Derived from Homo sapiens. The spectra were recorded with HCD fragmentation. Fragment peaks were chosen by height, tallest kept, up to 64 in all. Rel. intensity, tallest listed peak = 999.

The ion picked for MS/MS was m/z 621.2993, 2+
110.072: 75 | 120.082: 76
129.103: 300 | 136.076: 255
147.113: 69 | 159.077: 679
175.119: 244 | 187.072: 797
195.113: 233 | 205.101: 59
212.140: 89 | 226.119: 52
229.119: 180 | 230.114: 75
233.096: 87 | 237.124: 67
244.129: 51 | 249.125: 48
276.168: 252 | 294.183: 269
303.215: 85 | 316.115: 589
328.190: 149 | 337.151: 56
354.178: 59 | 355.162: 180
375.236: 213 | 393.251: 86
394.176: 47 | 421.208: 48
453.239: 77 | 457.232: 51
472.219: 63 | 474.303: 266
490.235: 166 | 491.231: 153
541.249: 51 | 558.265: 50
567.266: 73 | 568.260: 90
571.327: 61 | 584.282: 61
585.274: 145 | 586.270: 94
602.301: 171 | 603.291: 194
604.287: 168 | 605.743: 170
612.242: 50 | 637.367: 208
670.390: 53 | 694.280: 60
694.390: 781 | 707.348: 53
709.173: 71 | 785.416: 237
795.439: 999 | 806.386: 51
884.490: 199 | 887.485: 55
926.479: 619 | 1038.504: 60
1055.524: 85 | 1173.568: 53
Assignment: DAEMTGYVVTR (almost certain, 99%)
Modifications: none
Molecular formula: C52H84N14O19S
Matched intensity: 56%
Bonds covered: 9 of 10
Measured neutral mass: 1240.584 Da
Annotated peaks: Y immonium at 136.076, a2 at 159.077, y1 at 175.119, b2 at 187.072, int MT-CO at 205.101, int MT at 233.096, y2 at 276.168, b3 at 316.115, y3 at 375.236, int TGYV at 421.208, y4 at 474.303, y5 at 637.367, y6 at 694.390, y7 at 795.439, y8 at 926.479, y9-NH3 at 1038.504, y9 at 1055.524